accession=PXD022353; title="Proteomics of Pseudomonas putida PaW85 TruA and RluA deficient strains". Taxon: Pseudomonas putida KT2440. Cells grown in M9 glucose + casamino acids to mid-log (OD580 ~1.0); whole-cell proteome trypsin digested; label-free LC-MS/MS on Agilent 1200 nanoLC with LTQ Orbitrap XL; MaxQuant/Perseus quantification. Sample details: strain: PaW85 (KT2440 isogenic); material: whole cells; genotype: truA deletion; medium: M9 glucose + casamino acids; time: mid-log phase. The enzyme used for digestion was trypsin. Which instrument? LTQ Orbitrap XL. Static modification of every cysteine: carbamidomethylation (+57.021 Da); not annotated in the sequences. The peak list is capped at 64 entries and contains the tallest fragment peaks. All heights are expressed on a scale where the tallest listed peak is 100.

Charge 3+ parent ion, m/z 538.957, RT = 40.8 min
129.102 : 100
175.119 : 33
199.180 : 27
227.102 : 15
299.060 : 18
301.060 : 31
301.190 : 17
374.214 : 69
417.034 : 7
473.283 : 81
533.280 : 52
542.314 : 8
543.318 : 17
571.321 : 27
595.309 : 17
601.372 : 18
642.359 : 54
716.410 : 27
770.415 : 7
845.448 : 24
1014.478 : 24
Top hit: RLEATAQEDKVAQR
How sure: secure, 99%
Mods: none | Intensity explained: 64% | Backbone bonds with an ion: 8 of 13 | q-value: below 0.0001 | Measured neutral mass: 1613.849 Da | Stretches of unproven order: R1-T5, A12-Q13
Peak assignments: 175.119 y1; 301.190 y5^2; 374.214 y3; 473.283 y4; 533.280 parent-NH3^3; 571.321 b5; 601.372 y5; 642.359 b6; 716.410 y6; 770.415 b7; 845.448 y7; 1014.478 b9